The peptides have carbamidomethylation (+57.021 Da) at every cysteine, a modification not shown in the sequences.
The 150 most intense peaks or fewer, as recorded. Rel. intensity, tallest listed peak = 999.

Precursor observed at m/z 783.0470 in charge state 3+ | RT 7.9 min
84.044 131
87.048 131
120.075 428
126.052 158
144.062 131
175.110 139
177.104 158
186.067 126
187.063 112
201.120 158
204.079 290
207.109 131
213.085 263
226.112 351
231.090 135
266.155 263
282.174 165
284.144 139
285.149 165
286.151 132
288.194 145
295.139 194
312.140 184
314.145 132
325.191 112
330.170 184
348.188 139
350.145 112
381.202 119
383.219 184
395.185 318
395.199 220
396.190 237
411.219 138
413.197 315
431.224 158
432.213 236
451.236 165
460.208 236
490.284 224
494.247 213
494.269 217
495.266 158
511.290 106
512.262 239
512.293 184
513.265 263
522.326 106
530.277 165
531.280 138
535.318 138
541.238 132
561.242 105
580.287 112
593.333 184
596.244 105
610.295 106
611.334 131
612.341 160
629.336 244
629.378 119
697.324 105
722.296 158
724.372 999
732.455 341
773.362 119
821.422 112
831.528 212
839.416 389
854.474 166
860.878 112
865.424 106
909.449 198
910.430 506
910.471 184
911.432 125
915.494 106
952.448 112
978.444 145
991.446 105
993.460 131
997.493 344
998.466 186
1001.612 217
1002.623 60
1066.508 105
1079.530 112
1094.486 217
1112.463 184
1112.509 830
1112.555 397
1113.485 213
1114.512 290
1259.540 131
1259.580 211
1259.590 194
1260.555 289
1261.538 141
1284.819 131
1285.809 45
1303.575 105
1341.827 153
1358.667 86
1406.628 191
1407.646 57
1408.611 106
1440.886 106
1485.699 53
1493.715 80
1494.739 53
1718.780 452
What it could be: {"ETVTVVPGASFFN[Deamidated]SADSFAMIR": "probable, 95%"}
Mods: deamidation on N13
Molecular formula: C105H159N25O34S
Theoretical neutral mass: 2346.1202 Da
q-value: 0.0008
Assignments:
724.372 → y6
1112.509 → y10
910.430 → y8
1718.780 → y16
839.416 → y7
997.493 → y9
413.197 → b4-H2O
213.085 → b2-H2O
512.262 → b5-H2O
490.284 → y4
1094.486 → y10-H2O
1259.580 → y11
909.449 → y17(2+)
1406.628 → y12
330.170 → b3
854.474 → b9
530.277 → b5
431.224 → b4
84.044 → imm. E-H2O
611.334 → b6-H2O
911.432 → y8 13C
325.191 → int. VPGA

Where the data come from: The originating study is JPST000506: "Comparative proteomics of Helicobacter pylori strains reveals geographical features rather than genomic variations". The study profiles the whole proteomes of 7 Helicobacter pylori strains by LC-MS/MS. It searches the data against a non-redundant tryptic peptide database built from 52 sequenced H. pylori genomes, so that strains without a sequenced genome can also be analysed. Strains are clustered by proteome profile and compared with genome-based clustering, and phosphorylation sites are identified. Conditions of this sample: organism: Helicobacter pylori. Enzyme: trypsin.